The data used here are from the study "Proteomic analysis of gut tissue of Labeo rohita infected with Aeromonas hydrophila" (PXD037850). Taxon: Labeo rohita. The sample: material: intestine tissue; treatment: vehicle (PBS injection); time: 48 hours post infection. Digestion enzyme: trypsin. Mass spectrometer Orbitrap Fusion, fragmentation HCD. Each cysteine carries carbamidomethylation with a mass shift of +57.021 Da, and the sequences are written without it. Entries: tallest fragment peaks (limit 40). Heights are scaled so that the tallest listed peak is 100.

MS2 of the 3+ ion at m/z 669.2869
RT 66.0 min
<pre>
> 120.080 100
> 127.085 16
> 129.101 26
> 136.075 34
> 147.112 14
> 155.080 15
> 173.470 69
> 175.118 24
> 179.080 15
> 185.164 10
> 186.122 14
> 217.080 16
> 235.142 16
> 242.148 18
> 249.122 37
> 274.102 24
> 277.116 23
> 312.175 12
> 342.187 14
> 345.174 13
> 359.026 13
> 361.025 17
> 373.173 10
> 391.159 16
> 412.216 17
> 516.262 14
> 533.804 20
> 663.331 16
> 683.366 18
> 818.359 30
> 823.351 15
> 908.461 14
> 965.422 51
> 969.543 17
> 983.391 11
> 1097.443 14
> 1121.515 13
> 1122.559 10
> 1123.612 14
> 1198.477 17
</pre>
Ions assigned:
* 175.118 = y1+ +R
* 312.175 = y2+ +H
* 516.262 = y4+ +GF
* 663.331 = y5+ +F
* 983.391 = y7+ +CC
* 1198.477 = y9+ +TN
* 277.116 = b2+ +FE
* 391.159 = b3+ +N
* 249.122 = a2+
* 120.080 = F immonium
Peptide call: FENVNGFTNCCFGFHR
Probability correct: 0.99
Modifications: only the fixed ones; Formula: C88H120N26O25S2; Theoretical neutral mass: 2004.8359 Da; Mass error: +1.5 ppm; Bond coverage: 8 of 15; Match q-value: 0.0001; Observed mass: 2004.839 Da; Stretches of unproven order: F1-E2, V4-F7, T8-N9, G13-F14